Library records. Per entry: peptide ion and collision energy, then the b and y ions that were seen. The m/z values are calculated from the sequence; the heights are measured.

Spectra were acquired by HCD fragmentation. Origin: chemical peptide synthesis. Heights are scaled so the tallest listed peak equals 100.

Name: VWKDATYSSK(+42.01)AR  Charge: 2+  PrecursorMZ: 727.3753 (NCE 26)
175.119 2 y1
286.155 26 b2
414.250 3 b3
503.294 3 y4
529.277 10 b4
584.801 100 y10 2+
590.326 16 y5
600.314 11 b5
677.841 36 y11 2+
701.362 2 b6
753.389 18 y6
854.437 28 y7
864.425 3 b7
925.474 27 y8
1040.501 75 y9
1168.596 32 y10

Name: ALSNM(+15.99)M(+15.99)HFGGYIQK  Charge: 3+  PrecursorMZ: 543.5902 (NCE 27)
147.113 4 y1
185.128 17 b2
272.160 1 b3
275.171 4 y2
388.255 2 y3
548.766 2 y9 2+
608.340 1 y5
622.284 6 y10 2+
665.362 6 y6
679.305 11 y11 2+
722.821 100 y12 2+
779.363 4 y13 2+
812.430 4 y7
949.489 2 y8

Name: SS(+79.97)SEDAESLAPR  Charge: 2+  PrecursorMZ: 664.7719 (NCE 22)
175.119 6 y1
255.038 14 b2
272.172 100 y2
343.209 93 y3
456.293 22 y4
471.112 12 b4
537.757 5 y10 2+
543.325 80 y5
586.139 13 b5
657.176 6 b6
672.367 68 y6
743.405 42 y7
786.219 10 b7
858.432 57 y8
986.335 8 b9
987.474 16 y9
1057.372 14 b10
1074.506 18 y10

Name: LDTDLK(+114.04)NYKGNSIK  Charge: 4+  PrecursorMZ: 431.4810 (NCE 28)
147.113 37 y1
229.118 49 b2
260.197 9 y2
405.229 18 y7 2+
445.193 24 b4
462.251 44 y8 2+
498.935 32 y12 3+
518.293 64 y5
537.278 33 y13 3+
583.320 52 y9 2+
639.862 45 y10 2+
646.388 27 y6
697.375 100 y11 2+
747.899 12 y12 2+
923.495 18 y8

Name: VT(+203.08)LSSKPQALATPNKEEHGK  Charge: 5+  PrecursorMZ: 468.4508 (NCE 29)
147.113 19 y1
204.134 18 y2
341.193 17 y3
469.738 54 y8 2+
470.236 33 y4
507.267 15 y14 3+
549.965 5 y15 3+
555.781 11 y10 2+
578.976 7 y16 3+
599.278 6 y5
607.987 86 y17 3+
612.323 11 y11 2+
645.681 87 y18 3+
711.870 6 y13 2+
727.373 10 y6
760.397 100 y14 2+
824.444 6 y15 2+
867.960 14 y16 2+
911.476 27 y17 2+
938.469 52 y8
1039.517 10 y9
1110.554 13 y10

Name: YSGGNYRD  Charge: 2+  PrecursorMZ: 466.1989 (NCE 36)
251.103 6 b2
290.146 2 y2
453.209 6 y3
567.252 6 y4
624.274 13 y5
681.295 80 y6
768.327 100 y7

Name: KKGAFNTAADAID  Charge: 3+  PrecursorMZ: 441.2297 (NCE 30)
129.102 16 b2 2+
134.045 100 y1
247.129 8 y2
257.197 2 b2
374.211 4 b7 2+
385.256 3 b4
409.730 16 b8 2+
445.248 12 b9 2+
502.762 82 b10 2+
532.324 4 b5
538.280 32 b11 2+
594.822 2 b12 2+
646.367 5 b6
747.415 6 b7
818.452 7 b8
889.489 4 b9
1004.516 11 b10
1075.553 15 b11